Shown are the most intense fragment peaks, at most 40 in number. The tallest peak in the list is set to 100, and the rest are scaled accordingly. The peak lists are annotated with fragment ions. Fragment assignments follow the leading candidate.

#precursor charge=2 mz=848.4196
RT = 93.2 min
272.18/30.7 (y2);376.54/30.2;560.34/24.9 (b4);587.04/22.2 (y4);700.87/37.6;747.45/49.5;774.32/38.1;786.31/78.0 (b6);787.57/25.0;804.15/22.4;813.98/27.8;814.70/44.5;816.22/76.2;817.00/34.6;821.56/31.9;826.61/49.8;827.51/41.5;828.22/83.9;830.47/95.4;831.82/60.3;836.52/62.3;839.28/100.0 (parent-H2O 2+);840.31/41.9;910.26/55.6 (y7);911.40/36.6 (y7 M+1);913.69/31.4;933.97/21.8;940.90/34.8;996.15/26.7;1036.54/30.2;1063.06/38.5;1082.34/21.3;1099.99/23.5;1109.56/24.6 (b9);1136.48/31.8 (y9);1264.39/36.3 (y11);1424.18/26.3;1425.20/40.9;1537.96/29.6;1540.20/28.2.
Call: [+229.1629]-MAAGPEPPEWEPR - probable
Molecular formula: C73[13C]4H115N18[15N]O22S
Theoretical neutral mass: 1694.8289 Da
Mass error: -2.5 ppm
Bond coverage: 5 of 12
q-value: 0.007
Order not shown by the fragments: M1-A2, A3-G4, P5-E6, P7-E9, W10-E11, P12-R13

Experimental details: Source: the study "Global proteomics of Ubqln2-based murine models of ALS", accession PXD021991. Species listed for the study: Homo sapiens and Mus musculus. Experimental condition: material: hippocampus; tmt channels: Ubqln2 knockout and wild type littermates mixed; method: TMT10-plex SPS-MS3, Orbitrap Fusion; fraction: 10. Digestion: trypsin. Fragmentation used: CID. Low-resolution MS/MS; allow 0.5 m/z on fragment masses.